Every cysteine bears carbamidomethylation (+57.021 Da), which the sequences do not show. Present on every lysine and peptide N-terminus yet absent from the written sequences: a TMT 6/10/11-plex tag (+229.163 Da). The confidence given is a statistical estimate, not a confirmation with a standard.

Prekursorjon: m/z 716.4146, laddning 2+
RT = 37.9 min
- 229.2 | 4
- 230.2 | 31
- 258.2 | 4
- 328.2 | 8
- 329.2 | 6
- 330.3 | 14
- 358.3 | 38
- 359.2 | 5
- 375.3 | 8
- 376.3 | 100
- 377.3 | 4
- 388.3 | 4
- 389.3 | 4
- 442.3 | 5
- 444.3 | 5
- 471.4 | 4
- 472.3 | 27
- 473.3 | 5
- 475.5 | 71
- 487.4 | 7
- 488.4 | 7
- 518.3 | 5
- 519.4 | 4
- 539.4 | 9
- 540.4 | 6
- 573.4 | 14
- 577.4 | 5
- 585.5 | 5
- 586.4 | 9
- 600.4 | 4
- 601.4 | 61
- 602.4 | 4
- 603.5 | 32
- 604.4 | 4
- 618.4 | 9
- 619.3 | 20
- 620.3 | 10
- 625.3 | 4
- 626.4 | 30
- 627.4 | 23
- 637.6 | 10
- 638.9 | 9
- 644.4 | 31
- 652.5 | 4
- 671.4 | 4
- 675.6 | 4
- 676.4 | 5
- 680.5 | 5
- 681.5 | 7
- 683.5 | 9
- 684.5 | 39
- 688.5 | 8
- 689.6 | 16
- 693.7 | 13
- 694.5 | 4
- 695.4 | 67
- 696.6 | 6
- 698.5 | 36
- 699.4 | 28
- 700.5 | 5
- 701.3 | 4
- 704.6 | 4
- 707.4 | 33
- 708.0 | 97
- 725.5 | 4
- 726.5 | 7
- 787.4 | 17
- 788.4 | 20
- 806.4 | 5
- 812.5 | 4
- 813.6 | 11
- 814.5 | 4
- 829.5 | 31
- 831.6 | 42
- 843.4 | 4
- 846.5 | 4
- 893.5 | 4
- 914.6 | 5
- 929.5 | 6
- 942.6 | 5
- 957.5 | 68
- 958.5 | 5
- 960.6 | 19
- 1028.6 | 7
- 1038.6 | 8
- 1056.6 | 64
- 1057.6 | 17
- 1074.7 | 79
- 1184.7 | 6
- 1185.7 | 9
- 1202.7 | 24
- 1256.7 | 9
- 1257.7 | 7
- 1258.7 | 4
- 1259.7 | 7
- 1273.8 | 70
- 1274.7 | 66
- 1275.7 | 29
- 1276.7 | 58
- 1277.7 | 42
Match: QNEDLQVK
Estimated confidence: confident
Other possibilities: none close
Modified residues: only the fixed ones
Formula: C56[13C]8H108N14[15N]2O20
Monoisotopic mass: 1430.8135 Da
Intensity explained: 43%
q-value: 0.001
From protein: mRNA export factor GLE1 (GLE1, Q53GS7)
Residues: 374-381
Stretches of unproven order: D4-L5
Fragment assignments:
ion	m/z
a1	330.3
b1	358.3
b1 iso1	359.2
y1	376.3
y1 iso1	377.3
a2	444.3
b2	472.3
b2 iso1	473.3
y2	475.5
a3	573.4
y3-H2O	585.5
y3-NH3	586.4
b3	601.4
b3 iso1	602.4
y3	603.5
y3 iso1	604.4
parent-H2O²⁺	707.4
b5-NH3	812.5
y5-H2O	813.6
b5	829.5
y5	831.6
a6	929.5
y6-H2O	942.6
b6	957.5
b6 iso1	958.5
y6	960.6
a7	1028.6
b7-H2O	1038.6
b7	1056.6
y7	1074.7

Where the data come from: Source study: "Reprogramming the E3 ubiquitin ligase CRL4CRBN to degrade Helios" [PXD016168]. Species sampled: Homo sapiens. The study develops small-molecule molecular glues that reprogram the CRL4-CRBN E3 ligase to degrade the Treg transcription factor Helios. Global proteomics in Jurkat cells treated with DMSO (triplicate) or 1 µM of compound ALV1 or ALV2 for 4 hours assesses degradation selectivity, with all conditions multiplexed in one TMT 11-plex pool analysed as 24 fractions. The sample: run type: fraction series; strain: Jurkat; material: cells; health: T-cell acute lymphoblastic leukemia cell line; time: 4 hours; tmt channels: vehicle (DMSO) x3, ALV1 1 µM, ALV2 1 µM; fraction: 24. The protein sample was treated with trypsin for digestion. Acquired on Orbitrap Fusion Lumos with CID. Fragment masses are of low resolution, good to about 0.5 m/z.